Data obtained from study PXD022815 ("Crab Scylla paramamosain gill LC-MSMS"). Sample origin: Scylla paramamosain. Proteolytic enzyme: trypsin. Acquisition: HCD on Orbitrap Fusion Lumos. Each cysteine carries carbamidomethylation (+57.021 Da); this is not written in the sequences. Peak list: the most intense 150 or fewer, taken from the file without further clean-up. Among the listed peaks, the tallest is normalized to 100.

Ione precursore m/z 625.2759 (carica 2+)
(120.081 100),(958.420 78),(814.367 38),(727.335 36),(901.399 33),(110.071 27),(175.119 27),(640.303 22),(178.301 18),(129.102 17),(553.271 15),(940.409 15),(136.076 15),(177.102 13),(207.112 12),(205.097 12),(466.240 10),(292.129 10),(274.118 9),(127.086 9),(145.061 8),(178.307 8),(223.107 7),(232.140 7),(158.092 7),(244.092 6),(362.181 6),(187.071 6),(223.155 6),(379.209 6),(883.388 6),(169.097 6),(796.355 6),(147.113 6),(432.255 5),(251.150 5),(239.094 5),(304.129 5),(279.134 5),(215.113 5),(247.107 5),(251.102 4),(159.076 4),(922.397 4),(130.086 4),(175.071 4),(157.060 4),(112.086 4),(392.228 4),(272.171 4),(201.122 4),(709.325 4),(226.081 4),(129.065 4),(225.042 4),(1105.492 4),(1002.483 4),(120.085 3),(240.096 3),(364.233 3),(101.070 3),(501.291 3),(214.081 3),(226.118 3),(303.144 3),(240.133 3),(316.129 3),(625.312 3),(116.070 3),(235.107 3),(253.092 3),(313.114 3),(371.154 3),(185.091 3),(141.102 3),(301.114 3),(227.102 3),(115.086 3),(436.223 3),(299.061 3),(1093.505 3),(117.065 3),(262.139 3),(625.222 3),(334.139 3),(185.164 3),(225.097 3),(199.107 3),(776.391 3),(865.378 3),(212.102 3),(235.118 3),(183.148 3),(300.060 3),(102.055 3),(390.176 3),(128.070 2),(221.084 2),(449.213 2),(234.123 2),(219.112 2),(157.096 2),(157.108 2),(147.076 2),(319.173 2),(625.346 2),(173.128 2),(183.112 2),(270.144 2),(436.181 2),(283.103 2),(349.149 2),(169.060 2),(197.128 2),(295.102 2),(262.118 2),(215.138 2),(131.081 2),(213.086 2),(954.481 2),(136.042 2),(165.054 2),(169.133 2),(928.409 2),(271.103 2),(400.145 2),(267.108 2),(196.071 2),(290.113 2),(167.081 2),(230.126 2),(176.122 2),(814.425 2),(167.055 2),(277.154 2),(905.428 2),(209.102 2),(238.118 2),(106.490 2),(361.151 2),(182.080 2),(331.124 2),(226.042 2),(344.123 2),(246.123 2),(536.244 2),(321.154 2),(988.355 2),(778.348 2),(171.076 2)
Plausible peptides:
1. SGFGSSSSSSFGR, probability 99%
PTMs: none
Molecular formula: C51H76N16O21
Precursor error: +0.1 ppm
From protein: Uncharacterized protein (O3P69_016074, A0AAW0TCB4)
Position in protein: 233-245
Order not fixed by the main ion series: S1-G2
Assignments:
imm(R-NH3): 112.09
a_2: 117.07
imm(F): 120.08
b_2: 145.06
int. SS-CO: 147.08
int. SS-H2O: 157.06
y_1-H2O: 157.11
y_1-NH3: 158.09
int. SS: 175.07
y_1: 175.12
y_1 isotope: 176.12
int. GF-CO: 177.10
int. GF: 205.10
int. SF-CO: 207.11
y_2-NH3: 215.11
y_2: 232.14
int. SF: 235.11
int. GFG: 262.12
b_3-H2O: 274.12
b_3: 292.13
a_4: 321.15
b_4: 349.15
y_3-NH3: 362.18
y_3: 379.21
b_5: 436.18
y_4-NH3: 449.21
y_4: 466.24
y_5-NH3: 536.24
y_5: 553.27
y_6: 640.30
y_7-H2O: 709.33
y_7: 727.34
y_8-H2O: 796.36
y_8: 814.37
y_9-H2O: 883.39
y_9: 901.40
y_10-H2O: 940.41
y_10: 958.42
y_11: 1105.49